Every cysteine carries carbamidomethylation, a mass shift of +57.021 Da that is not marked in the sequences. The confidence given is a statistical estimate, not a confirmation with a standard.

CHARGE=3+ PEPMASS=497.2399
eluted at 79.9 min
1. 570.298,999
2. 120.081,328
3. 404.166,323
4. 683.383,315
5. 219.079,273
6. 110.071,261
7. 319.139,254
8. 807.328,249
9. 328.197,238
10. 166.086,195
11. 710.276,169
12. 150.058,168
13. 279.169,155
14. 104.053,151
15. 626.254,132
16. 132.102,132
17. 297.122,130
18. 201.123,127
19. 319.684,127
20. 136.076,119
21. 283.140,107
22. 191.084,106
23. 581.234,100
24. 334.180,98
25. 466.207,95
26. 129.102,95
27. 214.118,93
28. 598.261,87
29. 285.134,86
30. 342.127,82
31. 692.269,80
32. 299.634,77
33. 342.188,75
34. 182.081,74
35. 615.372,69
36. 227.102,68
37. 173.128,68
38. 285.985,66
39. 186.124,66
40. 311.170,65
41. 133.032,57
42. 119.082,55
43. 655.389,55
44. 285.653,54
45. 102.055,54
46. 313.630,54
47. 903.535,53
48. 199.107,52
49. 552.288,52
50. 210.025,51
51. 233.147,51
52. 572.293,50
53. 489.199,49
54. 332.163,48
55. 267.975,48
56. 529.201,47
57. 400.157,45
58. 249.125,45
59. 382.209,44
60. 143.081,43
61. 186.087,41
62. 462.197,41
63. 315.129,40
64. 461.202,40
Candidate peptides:
1. GQRLDLPEDFHY | 0.99
Modified residues: none; Elemental formula: C67H96N18O21; Calculated mass: 1488.6997 Da; Backbone bonds with an ion: 9 of 11; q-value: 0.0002; Organism: Homo sapiens; Order not fixed by the main ion series: G1-Q2, L4-D5
Ion assignments: imm(E) (102.055); imm(H) (110.071); imm(F) (120.081); imm(Y) (136.076); y1 (182.081); b2 (186.087); internal-PE-CO (199.107); internal-PE (227.102); internal-FH (285.134); b5^2 (285.653); y2 (319.139); internal-PED (342.127); b3 (342.188); b7-NH3^2 (382.209); y6^2 (404.166); y3 (466.207); internal-PEDF (489.199); internal-EDFH (529.201); b5-H2O (552.288); b5 (570.298); y4 (581.234); internal-PEDFH (626.254); a6 (655.389); b6 (683.383); y5-H2O (692.269); y5 (710.276); y6 (807.328)

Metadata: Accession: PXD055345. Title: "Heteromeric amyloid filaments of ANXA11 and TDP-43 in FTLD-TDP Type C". Sample: Homo sapiens. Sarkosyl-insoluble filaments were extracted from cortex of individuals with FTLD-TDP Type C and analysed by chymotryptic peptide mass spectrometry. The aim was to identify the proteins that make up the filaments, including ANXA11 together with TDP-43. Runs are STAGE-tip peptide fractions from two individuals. Conditions of this sample: material: prefrontal cortex, sarkosyl-insoluble filament extract; clinical group: FTLD-TDP type C; extract: sarkosyl-insoluble, chymotrypsin digest; fraction: 2. Digest: chymotrypsin. Fragmentation was carried out by HCD, with Q Exactive Plus as the instrument.